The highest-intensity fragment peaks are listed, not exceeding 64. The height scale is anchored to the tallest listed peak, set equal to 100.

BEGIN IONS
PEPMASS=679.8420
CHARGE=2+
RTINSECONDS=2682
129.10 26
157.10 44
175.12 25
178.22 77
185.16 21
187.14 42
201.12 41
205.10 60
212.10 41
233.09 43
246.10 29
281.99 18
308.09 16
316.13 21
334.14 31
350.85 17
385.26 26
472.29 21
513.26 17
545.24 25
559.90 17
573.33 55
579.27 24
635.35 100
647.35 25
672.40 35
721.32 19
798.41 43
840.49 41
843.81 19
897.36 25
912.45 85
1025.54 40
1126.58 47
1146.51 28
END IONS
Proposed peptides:
* TMTLNYYSPLR	confident
Precursor mass error: -0.4 ppm
Matched intensity: 44%
Backbone bonds with an ion: 8 of 10
Protein: Short-chain dehydrogenase/reductase SDR (MSMEI_1041, I7G2Y6)
Position in protein: 146-156
Species: Mycolicibacterium smegmatis
Peak labels:
y1+	175.12
y3+	385.26
y4+	472.29
y5+	635.35
y6+	798.41
y7+	912.45
y8+	1025.54
y9+	1126.58
b2+	233.09
b3+	334.14
b3-H2O+	316.13
a2+	205.10

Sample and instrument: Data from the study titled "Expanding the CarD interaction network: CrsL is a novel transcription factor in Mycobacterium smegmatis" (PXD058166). Sample: Mycolicibacterium smegmatis. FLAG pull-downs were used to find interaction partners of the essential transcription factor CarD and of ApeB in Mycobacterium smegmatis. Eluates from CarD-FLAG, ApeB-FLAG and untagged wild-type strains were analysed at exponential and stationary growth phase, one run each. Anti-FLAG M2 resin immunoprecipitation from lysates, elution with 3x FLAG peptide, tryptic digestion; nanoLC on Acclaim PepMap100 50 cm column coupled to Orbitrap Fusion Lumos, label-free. Conditions of this sample: material: cells; genotype: CarD-FLAG; treatment: anhydrotetracycline induction; dose: 1 ng/mL anhydrotetracycline; time: stationary phase (24 h); medium: Middlebrook 7H9 with 0.2% glycerol and 0.05% Tween 80; extract: anti-FLAG immunoprecipitation eluate. Protein digestion was performed with trypsin. The spectra come from Orbitrap Fusion Lumos, and fragmentation was by HCD.